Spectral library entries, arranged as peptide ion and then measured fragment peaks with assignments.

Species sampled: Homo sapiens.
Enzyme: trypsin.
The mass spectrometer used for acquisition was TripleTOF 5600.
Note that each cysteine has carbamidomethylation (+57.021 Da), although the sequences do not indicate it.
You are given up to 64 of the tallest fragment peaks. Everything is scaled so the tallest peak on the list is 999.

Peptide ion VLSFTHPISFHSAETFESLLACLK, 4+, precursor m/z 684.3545
1) 84.047: 62 <E-H2O immonium>
2) 86.098: 320 <L/I immonium>
3) 102.058: 70
4) 110.073: 188 <H immonium>
5) 120.082: 154 <F immonium>
6) 173.130: 86
7) 185.166: 341 <a2>
8) 201.128: 81
9) 207.115: 83
10) 213.162: 184 <b2>
11) 232.079: 86 <int AC>
12) 246.134: 68 <y4²⁺>
13) 254.156: 60
14) 260.201: 112 <y2>
15) 345.152: 62
16) 345.164: 130 <int LAC>
17) 420.234: 340 <y3>
18) 445.222: 80
19) 473.229: 71
20) 491.269: 696 <y4>
21) 571.283: 73
22) 604.354: 999 <y5>
23) 605.336: 70
24) 657.370: 70
25) 661.315: 59
26) 668.367: 63
27) 671.313: 117
28) 712.848: 88
29) 717.442: 138 <y6>
30) 717.466: 60
31) 721.852: 113
32) 777.376: 64
33) 777.411: 99 <b14²⁺>
34) 804.441: 140
35) 804.474: 489 <y7>
36) 809.915: 80
37) 818.921: 83 <b15-H2O²⁺>
38) 819.403: 129
39) 819.436: 70
40) 827.931: 184 <b15²⁺>
41) 835.425: 93
42) 841.444: 91
43) 841.749: 64
44) 859.916: 75
45) 869.399: 60
46) 869.455: 60
47) 879.122: 97 <y23³⁺>
48) 887.466: 70
49) 901.447: 79 <b16²⁺>
50) 917.475: 75
51) 933.475: 67
52) 933.518: 132 <y8>
53) 933.552: 76
54) 953.476: 75
55) 965.967: 202 <b17²⁺>
56) 970.475: 83
57) 1000.457: 86
58) 1000.499: 270 <b18-H2O²⁺>
59) 1009.500: 145 <b18²⁺>
60) 1057.043: 86 <b19-H2O²⁺>
61) 1129.630: 67 <b10>
62) 1266.691: 78 <b11>
63) 1468.732: 60 <y13>
Posterior probability: 99%